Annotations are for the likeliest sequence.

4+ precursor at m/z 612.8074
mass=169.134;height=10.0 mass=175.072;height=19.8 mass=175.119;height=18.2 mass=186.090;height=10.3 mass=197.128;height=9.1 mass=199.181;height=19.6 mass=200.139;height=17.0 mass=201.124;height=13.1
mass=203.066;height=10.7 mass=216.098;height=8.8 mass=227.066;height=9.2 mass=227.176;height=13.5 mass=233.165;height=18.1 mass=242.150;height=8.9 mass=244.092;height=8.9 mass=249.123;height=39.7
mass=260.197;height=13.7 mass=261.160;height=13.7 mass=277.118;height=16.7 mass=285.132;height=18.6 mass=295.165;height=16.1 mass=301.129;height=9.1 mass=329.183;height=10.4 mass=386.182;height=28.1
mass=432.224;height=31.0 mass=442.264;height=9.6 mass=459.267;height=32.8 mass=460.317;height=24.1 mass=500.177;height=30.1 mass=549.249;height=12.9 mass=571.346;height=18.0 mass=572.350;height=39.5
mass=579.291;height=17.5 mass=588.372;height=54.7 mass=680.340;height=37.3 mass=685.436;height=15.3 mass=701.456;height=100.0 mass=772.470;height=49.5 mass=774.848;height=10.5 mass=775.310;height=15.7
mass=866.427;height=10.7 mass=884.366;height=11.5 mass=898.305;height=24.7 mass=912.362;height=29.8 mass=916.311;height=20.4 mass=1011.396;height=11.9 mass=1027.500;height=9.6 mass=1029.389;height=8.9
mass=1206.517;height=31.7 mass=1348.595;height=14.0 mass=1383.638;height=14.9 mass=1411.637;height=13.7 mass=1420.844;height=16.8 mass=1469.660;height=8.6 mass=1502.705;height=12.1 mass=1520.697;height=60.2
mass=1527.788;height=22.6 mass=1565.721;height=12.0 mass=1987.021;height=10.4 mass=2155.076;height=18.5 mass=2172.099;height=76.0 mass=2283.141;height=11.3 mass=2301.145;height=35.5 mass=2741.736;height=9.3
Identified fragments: -
Ranking: no confident match

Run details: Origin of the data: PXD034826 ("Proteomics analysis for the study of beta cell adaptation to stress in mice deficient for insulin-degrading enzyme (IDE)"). The material is from Mus musculus. Sample conditions: strain: NOD; material: pancreatic islets. The peptides come from proteins digested with trypsin. The instrument in this experiment was timsTOF. Charge deconvolution was applied to those fragments whose charge was readable.